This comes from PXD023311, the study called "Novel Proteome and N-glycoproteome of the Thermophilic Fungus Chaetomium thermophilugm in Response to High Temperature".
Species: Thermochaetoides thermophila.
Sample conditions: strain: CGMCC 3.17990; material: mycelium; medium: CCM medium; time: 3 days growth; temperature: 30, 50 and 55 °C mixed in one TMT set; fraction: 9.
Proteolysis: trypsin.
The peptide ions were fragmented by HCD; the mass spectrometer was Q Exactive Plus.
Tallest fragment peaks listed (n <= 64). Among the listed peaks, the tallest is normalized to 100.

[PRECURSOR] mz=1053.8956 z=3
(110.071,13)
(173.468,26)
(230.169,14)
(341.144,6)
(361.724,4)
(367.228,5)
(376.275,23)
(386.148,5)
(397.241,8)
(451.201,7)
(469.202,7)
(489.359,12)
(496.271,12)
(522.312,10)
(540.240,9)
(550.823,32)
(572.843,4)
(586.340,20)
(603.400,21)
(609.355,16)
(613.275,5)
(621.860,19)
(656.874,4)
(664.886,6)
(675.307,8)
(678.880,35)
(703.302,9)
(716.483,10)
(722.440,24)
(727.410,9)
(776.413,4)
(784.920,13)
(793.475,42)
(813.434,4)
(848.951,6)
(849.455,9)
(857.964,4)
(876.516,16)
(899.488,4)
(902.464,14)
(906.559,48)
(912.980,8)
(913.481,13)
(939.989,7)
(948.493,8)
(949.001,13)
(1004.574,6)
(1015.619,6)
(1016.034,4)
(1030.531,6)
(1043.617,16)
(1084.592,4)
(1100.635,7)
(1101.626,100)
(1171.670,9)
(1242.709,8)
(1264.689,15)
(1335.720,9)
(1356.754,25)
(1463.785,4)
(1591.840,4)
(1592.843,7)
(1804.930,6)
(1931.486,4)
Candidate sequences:
- [TMT6plex]-HEIIALHGAANPN[Deamidated]GAQAYPQC[Carbamidomethyl]INIK[TMT6plex], probability 99%
PTMs: a TMT 6/10/11-plex tag on the N-terminus, deamidation on N13, carbamidomethylation on C21 and a TMT 6/10/11-plex tag on K25 | Elemental formula: C134[13C]8H225N37[15N]2O40S | Calculated monoisotopic mass: 3158.6701 Da | Matched intensity: 90% | Protein's organism: Chaetomium thermophilum | Observed mass: 3158.665 Da | Residues whose order the peaks leave open: none
Labelled peaks:
imm H	110.071
tag ion	230.169
internal PN[Deamidated]GA	341.144
b4++	361.724
b1	367.228
y1	376.275
internal PQC[Carbamidomethyl]	386.148
b5++	397.241
internal PN[Deamidated]GAQ	469.202
y2	489.359
b2	496.271
b7++	522.312
internal PN[Deamidated]GAQA	540.240
b8++	550.823
b9++	586.340
y3	603.400
b3	609.355
internal PQC[Carbamidomethyl]IN	613.275
b10++	621.860
b11++	678.880
y4	716.483
b4	722.440
b12++	727.410
b13-NH3++	776.413
b13++	784.920
b5	793.475
b14++	813.434
b15++	848.951
b15++ isotope	849.455
y5	876.516
y14++	902.464
b6	906.559
b16++	912.980
b16++ isotope	913.481
b17-NH3++	939.989
b17++	948.493
b17++ isotope	949.001
y6	1004.574
a7	1015.619
y17++	1030.531
b7	1043.617
y7-NH3	1084.592
b8	1100.635
y7	1101.626
b9	1171.670
b10	1242.709
y8	1264.689
y9	1335.720
b11	1356.754
y10	1463.785
y12	1591.840
y12 isotope	1592.843